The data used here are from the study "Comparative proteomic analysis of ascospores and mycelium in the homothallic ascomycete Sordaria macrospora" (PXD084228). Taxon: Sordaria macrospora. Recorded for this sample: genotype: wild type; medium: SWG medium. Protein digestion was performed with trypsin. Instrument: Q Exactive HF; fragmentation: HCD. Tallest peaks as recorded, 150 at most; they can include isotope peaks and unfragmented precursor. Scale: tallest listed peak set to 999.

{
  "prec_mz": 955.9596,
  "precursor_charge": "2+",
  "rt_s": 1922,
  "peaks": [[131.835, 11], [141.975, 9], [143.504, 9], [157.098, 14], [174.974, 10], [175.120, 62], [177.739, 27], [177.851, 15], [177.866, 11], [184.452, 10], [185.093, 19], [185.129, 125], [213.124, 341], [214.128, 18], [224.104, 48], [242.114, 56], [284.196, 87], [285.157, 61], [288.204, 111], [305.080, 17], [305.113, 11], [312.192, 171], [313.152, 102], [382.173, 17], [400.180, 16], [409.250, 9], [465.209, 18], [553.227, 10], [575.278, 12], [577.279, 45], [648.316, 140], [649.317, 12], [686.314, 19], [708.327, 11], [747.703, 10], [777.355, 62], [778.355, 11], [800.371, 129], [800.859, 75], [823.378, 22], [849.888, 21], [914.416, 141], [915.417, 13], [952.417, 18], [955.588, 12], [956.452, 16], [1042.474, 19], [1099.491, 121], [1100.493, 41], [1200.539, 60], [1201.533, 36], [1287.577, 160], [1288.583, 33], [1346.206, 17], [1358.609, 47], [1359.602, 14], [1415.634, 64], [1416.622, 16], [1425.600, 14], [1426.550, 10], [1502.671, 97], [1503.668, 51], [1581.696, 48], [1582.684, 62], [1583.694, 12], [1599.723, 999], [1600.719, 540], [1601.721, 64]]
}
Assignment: (fo)-AIVPSGASTGQHEAC(cam)ELR (confidence 85%)
Mods: formylation on the N-terminus and carbamidomethylation on C15
Theoretical neutral mass: 1909.8952 Da
Backbone bonds with an ion: 15 of 17
Protein: Enolase (SMACR_00379, A0A8S8ZQ61)
Order taken from the database: A1-I2, C15-E16
Annotation: 157.098 = internal PS-CO | 175.120 = y(1) | 185.093 = internal PS | 185.129 = a(2) | 213.124 = b(2) | 214.128 = b(2) M+1 | 224.104 = internal PSG-H2O | 242.114 = internal PSG | 284.196 = a(3) | 288.204 = y(2) | 312.192 = b(3) | 313.152 = internal PSGA | 409.250 = b(4) | 577.279 = y(4) | 648.316 = y(5) | 649.317 = y(5) M+1 | 708.327 = y(13)²⁺ | 777.355 = y(6) | 778.355 = y(6) M+1 | 800.371 = y(15)²⁺ | 914.416 = y(7) | 915.417 = y(7) M+1 | 1042.474 = y(8) | 1099.491 = y(9) | 1100.493 = y(9) M+1 | 1200.539 = y(10) | 1201.533 = y(10) M+1 | 1287.577 = y(11) | 1288.583 = y(11) M+1 | 1358.609 = y(12) | 1359.602 = y(12) M+1 | 1415.634 = y(13) | 1502.671 = y(14) | 1503.668 = y(14) M+1 | 1581.696 = y(15)-H2O | 1582.684 = y(15)-NH3 | 1583.694 = y(15)-NH3 M+1 | 1599.723 = y(15) | 1600.719 = y(15) M+1 | 1601.721 = y(15) M+2